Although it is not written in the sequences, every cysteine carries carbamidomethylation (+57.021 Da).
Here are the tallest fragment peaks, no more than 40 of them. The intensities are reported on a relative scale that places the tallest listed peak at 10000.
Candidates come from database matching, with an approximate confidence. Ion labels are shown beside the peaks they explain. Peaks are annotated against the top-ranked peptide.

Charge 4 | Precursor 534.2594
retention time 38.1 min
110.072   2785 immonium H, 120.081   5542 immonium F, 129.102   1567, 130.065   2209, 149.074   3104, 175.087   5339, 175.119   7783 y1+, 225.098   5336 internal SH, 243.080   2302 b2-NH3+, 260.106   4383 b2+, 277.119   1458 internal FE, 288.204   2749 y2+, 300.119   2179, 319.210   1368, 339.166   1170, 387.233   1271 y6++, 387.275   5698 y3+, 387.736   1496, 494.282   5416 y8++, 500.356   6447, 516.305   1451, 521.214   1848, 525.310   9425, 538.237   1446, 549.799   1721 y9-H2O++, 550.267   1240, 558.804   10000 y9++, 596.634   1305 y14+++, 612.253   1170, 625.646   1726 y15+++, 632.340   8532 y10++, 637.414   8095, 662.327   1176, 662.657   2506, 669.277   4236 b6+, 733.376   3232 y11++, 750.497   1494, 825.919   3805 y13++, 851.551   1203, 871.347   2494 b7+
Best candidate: MQSHGQW[+15.9949]FEVDRTEVIR (99%)
PTMs: oxidation on W7 | Explained intensity: 59% | Protein match: Copine-4 (CPNE4, Q96A23) | Protein positions: 52-68

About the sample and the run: Sample organism: Homo sapiens. Proteolytic enzyme: trypsin. Ions fragmented via HCD.